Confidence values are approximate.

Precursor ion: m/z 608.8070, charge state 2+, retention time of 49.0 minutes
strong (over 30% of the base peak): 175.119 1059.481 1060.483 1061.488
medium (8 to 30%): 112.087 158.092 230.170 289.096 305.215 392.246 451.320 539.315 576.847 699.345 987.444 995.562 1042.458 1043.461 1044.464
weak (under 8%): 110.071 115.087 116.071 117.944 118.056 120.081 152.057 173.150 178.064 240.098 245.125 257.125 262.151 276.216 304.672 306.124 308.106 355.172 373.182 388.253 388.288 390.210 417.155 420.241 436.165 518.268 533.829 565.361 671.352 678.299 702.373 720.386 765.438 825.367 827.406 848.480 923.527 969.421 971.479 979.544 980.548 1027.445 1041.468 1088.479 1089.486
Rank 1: (tmtpro)-SFC(cam)QQSR
ID confidence: confident
Other candidates: none found
Elemental formula: C44[13C]7H82N14[15N]2O16S
Matched intensity: 25%
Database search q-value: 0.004
Protein: Glycogen [starch] synthase, muscle (GYS1, P13807)
Residues: 573-579
Measured neutral mass: 1215.599 Da
Order taken from the database: none
Fragment ions:
112.087: imm. R-NH3
120.081: imm. F
158.092: y1-NH3
175.119: y1
245.125: y2-NH3
262.151: y2
305.215: tag ion
373.182: y3-NH3
390.210: y3
392.246: b1
417.155: internal-C(cam)QQ
436.165: internal-FC(cam)Q
518.268: y4
539.315: b2
671.352: a3
678.299: y5
699.345: b3
825.367: y6
827.406: b4

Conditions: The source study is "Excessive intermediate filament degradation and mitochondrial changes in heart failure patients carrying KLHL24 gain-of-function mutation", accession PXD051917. Species: Homo sapiens. Digestion protease: trypsin. Data were collected with HCD fragmentation on Orbitrap Exploris 480.